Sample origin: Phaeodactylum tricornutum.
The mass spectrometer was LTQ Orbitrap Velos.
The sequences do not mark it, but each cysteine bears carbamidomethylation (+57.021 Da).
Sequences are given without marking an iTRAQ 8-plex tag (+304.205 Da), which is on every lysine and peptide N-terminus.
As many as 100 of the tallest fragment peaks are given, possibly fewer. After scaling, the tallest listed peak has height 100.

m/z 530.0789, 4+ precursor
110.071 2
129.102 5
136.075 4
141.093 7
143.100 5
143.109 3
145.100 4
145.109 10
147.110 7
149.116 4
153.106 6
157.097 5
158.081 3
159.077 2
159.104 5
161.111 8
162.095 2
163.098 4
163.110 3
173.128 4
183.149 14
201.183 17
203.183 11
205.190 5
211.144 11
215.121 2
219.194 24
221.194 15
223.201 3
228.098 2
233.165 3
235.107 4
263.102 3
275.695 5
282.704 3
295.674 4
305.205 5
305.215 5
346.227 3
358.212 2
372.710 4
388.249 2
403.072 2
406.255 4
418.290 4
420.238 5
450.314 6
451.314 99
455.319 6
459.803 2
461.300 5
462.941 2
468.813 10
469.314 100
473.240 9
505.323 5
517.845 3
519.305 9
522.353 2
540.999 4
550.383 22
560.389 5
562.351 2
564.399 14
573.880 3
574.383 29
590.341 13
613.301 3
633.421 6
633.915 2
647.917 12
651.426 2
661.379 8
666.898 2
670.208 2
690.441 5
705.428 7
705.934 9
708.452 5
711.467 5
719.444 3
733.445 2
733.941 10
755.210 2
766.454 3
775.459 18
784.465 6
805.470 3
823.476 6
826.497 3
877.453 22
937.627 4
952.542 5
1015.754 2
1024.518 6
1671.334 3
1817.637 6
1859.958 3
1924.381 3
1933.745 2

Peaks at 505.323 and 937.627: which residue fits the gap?
The separation is 432.304, consistent with lysine (K) with an iTRAQ 8-plex tag at residue mass 432.300.

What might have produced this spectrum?
TVKPLFDGTVK
Posterior probability: 99%

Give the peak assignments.
159.077 -> internal GT | 183.149 -> internal PL-CO | 211.144 -> internal PL | 235.107 -> internal FD-CO | 263.102 -> internal FD | 275.695 -> y2++ | 305.215 -> tag ion | 358.212 -> internal PLF | 406.255 -> b1+ | 451.314 -> y1+ | 469.314 -> b3++ | 473.240 -> internal PLFD | 505.323 -> b2+ | 517.845 -> b4++ | 550.383 -> y2+ | 574.383 -> b5++ | 633.421 -> y3-H2O+ | 647.917 -> b6++ | 651.426 -> y3+ | 690.441 -> y4-H2O+ | 705.428 -> b7++ | 705.934 -> b7++ isotope | 708.452 -> y4+ | 733.941 -> b8++ | 775.459 -> b9-H2O++ | 784.465 -> b9++ | 805.470 -> y5-H2O+ | 823.476 -> y5+ | 937.627 -> b3+ | 952.542 -> y6-H2O+

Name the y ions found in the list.
y1, y2, y3, y4 and y5.

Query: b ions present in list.
b1, b2, b3, b4, b5, b6, b7, b8 and b9.

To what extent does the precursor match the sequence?
Calculated m/z: 530.0829; error: -7.5 ppm.

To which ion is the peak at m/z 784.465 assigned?
m/z: 784.465 | Ion: b9++ | Description: the first 9 residues (TVKPLFDGT), charge 2+